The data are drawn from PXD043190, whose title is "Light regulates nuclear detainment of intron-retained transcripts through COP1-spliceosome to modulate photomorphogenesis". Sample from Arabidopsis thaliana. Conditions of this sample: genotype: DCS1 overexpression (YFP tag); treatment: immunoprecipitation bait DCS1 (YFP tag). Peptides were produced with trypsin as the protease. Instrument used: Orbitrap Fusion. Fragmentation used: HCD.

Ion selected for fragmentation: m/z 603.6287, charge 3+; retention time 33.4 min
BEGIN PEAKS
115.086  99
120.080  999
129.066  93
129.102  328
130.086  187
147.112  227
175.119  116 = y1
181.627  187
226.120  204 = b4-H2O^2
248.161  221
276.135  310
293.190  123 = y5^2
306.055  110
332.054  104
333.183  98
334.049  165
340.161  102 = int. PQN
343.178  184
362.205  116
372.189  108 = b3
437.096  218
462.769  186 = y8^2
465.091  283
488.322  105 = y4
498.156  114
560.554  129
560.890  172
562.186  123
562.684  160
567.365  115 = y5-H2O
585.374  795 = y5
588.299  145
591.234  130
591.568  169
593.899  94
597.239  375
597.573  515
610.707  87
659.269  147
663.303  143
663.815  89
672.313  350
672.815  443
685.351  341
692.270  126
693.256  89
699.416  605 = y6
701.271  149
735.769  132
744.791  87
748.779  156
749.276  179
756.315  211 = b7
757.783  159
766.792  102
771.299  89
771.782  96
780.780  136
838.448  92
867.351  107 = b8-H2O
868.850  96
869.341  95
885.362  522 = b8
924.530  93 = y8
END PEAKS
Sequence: KENPDGDEPQNPTLVR (highly likely, 90%)
Modifications: none; Formula: C75H121N23O29; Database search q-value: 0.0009; Protein: AMP deaminase (AMPD, O80452); Protein positions: 42-57; Precursor neutral mass: 1807.864 Da